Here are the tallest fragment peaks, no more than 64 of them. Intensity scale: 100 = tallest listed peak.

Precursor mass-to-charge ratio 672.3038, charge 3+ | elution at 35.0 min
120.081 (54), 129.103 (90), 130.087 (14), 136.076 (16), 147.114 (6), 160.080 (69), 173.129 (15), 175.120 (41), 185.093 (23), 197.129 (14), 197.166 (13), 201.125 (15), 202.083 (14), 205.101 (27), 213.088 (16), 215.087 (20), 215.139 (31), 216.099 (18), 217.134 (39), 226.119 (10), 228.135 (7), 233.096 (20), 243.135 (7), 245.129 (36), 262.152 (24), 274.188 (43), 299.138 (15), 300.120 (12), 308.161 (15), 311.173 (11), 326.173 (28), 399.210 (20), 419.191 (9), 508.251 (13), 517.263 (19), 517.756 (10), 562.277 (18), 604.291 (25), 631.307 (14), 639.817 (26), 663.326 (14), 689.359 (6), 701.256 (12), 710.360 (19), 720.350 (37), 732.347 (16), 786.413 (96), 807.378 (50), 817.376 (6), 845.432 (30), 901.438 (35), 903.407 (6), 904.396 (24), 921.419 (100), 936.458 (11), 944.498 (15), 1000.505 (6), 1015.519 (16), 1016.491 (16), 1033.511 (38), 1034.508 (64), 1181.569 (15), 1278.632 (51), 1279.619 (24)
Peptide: MTTNSSDPFLNSGTYHSR
Confidence: confident, 99%
Molecular formula: C84H127N25O31S | Theoretical neutral mass: 2013.8851 Da | Precursor mass error: +2.2 ppm | Explained intensity: 49% | Backbone bonds with an ion: 12 of 17 | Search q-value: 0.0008 | Observed mass: 2013.890 Da | Cleavage: one end was not made by the enzyme | Residues the ladder does not order: M1-T2, T3-D7
Peak assignments: 120.081 -> F immonium, 136.076 -> Y immonium, 175.120 -> y1, 185.093 -> internal DP-CO, 202.083 -> internal NS, 205.101 -> a2, 213.088 -> internal DP, 215.087 -> b2-H2O, 216.099 -> internal TN, 228.135 -> internal LN, 233.096 -> b2, 245.129 -> y2-NH3, 262.152 -> y2, 300.120 -> internal SDP, 399.210 -> y3, 517.756 -> y9 2+, 562.277 -> y4, 631.307 -> y11-NH3 2+, 639.817 -> y11 2+, 663.326 -> y5, 720.350 -> y6, 807.378 -> y7, 903.407 -> y8-H2O, 904.396 -> y8-NH3, 921.419 -> y8, 1016.491 -> y9-H2O, 1034.508 -> y9, 1181.569 -> y10, 1278.632 -> y11

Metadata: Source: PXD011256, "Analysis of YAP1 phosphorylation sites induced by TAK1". The material is from Homo sapiens. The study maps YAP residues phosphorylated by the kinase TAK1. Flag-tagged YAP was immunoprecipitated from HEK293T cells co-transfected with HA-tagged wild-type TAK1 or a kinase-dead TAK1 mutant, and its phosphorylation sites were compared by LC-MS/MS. Experimental condition: strain: HEK293T; material: cells; genotype: Flag-YAP with HA-TAK1 overexpression; extract: anti-Flag immunoprecipitate (YAP). Protease for the digest: trypsin. MS/MS on LTQ Orbitrap Elite, fragmentation by HCD.